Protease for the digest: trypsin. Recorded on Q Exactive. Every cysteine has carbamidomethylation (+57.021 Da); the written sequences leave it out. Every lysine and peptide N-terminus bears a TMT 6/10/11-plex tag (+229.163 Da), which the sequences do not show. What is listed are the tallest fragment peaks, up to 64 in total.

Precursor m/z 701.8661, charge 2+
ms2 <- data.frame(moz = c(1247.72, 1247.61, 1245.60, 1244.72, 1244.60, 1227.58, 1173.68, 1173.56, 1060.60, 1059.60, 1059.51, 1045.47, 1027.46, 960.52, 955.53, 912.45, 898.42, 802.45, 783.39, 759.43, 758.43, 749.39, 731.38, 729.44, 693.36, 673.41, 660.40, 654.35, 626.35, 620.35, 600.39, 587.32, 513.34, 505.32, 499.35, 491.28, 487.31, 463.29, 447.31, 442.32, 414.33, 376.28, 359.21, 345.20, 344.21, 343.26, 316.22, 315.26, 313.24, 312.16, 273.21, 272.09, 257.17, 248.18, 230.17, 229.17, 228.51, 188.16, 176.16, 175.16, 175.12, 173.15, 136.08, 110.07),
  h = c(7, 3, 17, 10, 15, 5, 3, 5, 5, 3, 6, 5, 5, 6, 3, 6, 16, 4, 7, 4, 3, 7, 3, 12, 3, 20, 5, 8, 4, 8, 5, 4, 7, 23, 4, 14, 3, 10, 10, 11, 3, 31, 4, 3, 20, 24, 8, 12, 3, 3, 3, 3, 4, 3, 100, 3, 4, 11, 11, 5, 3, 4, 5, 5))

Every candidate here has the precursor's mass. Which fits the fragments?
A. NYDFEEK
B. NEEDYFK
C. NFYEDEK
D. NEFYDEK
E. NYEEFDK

C: NFYEDEK.

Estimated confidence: 99%
Fragment ions:
| m/z | ion |
|---|---|
| 136.08 | immonium Y |
| 230.17 | tag ion |
| 316.22 | a1+ |
| 344.21 | b1+ |
| 376.28 | y1+ |
| 463.29 | a2+ |
| 487.31 | y2-H2O+ |
| 491.28 | b2+ |
| 505.32 | y2+ |
| 620.35 | y3+ |
| 626.35 | a3+ |
| 654.35 | b3+ |
| 693.36 | precursor-NH3++ |
| 731.38 | y4-H2O+ |
| 749.39 | y4+ |
| 783.39 | b4+ |
| 898.42 | b5+ |
| 912.45 | y5+ |
| 1027.46 | b6+ |
| 1059.51 | y6+ |
Another precursor seems to contribute: LVGTEPEAK [z=2] - b2+ 442.32, y2+ 447.31, b3+ 499.35, b4+ 600.39, y4+ 673.41, b5+ 729.44, y5+ 802.45, b7+ 955.53, y7+ 960.52, y8+ 1059.60